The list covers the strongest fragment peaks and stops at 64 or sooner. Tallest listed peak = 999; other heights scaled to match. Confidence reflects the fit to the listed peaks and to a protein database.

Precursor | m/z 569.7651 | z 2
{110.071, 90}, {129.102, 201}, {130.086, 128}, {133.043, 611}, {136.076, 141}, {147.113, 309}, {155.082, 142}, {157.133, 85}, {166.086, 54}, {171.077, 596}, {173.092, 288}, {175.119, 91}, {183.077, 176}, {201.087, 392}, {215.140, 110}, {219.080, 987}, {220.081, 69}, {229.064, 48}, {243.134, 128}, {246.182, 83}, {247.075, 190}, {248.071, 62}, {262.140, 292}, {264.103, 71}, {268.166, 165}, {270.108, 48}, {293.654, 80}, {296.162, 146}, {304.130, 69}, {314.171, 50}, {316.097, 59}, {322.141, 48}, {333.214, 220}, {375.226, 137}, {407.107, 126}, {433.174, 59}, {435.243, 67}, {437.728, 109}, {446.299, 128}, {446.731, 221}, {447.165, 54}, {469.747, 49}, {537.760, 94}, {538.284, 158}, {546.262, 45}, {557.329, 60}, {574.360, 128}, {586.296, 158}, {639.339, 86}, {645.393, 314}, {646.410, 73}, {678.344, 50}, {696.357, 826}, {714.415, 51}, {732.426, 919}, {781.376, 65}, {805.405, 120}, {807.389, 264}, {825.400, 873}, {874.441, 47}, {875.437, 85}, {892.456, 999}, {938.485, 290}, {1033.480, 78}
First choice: DMC(cam)SAQLSVK
Confidence in the match: firm, 99%
Modifications: carbamidomethylation on C3 | Calculated monoisotopic mass: 1137.5158 Da | Share of listed intensity explained: 47% | Source protein: Titin (Ttn, A2ASS6) | Protein positions: 7240-7249 | Species: Mus musculus
Fragment assignments: y1+ = 147.113 | y2+ = 246.182 | y3+ = 333.214 | y4+ = 446.299 | y5+ = 574.360 | y6+ = 645.393 | y7+ = 732.426 | y8+ = 892.456 | y8++ = 446.731 | b2+ = 247.075 | b3+ = 407.107 | y1-H2O+ = 129.102 | y1-NH3+ = 130.086 | y5-NH3+ = 557.329 | y7-H2O+ = 714.415 | y8-H2O+ = 874.441 | y8-NH3+ = 875.437 | y8-H2O++ = 437.728 | b2-H2O+ = 229.064 | a2+ = 219.080 | C(cam)SAQ internal = 447.165 | immonium C(cam) = 133.043 | a2+ 13C = 220.081
Looks chimeric with: EAIEGTYIDK, charge 2, m/z 569.79; its peaks: b2+ = 201.087 | y2+ = 262.140 | b3+ = 314.171 | y3+ = 375.226 | y5+ = 639.339 | y6+ = 696.357 | y7+ = 825.400 | y8+ = 938.485

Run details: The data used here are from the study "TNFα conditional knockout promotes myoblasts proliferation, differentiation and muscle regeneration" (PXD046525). Biological source: Mus musculus. Conditions of this sample: material: primary myoblasts; genotype: floxed control (Tnf flox); time: 2 days differentiation; extract: nuclear protein fraction. Proteolysis was carried out with trypsin. Recorded with HCD fragmentation (instrument: Orbitrap Exploris 480).